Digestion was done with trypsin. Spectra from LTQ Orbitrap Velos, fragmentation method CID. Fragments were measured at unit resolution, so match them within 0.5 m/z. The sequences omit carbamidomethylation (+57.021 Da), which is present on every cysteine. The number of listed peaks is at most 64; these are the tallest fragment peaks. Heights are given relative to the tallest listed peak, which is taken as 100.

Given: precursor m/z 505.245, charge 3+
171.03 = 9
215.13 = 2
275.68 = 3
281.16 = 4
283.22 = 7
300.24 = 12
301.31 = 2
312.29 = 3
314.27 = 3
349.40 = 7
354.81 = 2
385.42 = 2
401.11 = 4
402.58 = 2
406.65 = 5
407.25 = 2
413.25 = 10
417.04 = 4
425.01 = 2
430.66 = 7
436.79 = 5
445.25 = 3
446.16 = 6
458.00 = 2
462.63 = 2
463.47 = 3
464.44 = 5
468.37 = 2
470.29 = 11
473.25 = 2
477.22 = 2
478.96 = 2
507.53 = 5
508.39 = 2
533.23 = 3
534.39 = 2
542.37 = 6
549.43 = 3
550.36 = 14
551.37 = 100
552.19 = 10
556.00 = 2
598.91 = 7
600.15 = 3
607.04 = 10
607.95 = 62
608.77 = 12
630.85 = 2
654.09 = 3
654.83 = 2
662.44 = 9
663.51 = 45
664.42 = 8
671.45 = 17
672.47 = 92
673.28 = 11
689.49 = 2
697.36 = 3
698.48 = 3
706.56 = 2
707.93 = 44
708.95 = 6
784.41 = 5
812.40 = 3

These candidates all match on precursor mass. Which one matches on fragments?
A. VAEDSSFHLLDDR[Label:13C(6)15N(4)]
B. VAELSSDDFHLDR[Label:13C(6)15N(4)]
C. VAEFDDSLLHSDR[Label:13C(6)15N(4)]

The answer is VAELSSDDFHLDR[Label:13C(6)15N(4)], option B.

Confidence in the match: 0.99
Peaks accounted for: {"b2": 171.03, "y2 or b3": 300.24, "y3 or b4": 413.25, "y7++": 464.44, "y4": 550.36, "y9++ or b10++": 551.37, "y10++ or b11++": 607.95, "y11-H2O++": 663.51, "y11++": 672.47, "y5": 697.36, "y12++": 707.93, "y6": 812.40}